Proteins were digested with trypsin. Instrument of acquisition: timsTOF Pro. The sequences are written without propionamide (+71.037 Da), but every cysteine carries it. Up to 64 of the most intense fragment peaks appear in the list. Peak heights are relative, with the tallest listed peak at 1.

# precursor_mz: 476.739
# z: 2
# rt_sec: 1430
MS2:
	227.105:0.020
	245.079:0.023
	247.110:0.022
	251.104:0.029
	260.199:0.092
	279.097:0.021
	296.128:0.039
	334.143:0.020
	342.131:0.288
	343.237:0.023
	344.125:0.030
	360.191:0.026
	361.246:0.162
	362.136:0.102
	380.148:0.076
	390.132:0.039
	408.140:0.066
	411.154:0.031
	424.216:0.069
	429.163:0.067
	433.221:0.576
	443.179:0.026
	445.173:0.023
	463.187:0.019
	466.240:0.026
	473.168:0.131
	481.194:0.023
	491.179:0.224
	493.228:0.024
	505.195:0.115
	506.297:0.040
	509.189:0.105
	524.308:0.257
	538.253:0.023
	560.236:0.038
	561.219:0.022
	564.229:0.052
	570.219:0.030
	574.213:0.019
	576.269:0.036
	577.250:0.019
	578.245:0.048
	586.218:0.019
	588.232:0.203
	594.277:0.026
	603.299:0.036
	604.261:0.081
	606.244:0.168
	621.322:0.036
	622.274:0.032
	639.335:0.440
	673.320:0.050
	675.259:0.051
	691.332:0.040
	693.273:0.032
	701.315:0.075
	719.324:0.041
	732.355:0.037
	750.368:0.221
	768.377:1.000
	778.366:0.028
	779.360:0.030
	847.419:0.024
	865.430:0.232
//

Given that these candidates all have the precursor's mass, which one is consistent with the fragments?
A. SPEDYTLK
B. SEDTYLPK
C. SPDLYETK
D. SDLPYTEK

The answer is A. In terms of matched b and y ions, the counts are 9 for A, 2 for B, 4 for C and 3 for D.

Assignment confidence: 99%
What each peak is: y2 +LK (260.20); y3 +T (361.25); y4 +Y (524.31); y5 +D (639.34); y6 +E (768.38); y7 +P (865.43); y7(2+) (433.22); b4 (429.16); b6 +YT (693.27); y3-18 (343.24); y4-18 (506.30); y5-18 (621.32); y6-18 (750.37); y7-18 (847.42); y7-18(2+) (424.22); b3-18 (296.13); b4-18 (411.15); b5-18 (574.21); b6-18 (675.26); internal-PE (227.11); internal-ED (245.08); internal-DY-28 (251.10); internal-DY (279.10); internal-PED (342.13); internal-DYT-18 (362.14); internal-DYT (380.15); internal-EDY-18 (390.13); internal-EDY (408.14); internal-DYTL (493.23); internal-PEDY (505.20); internal-EDYT (509.19); internal-PEDYT (606.24); internal-PEDYTL (719.32)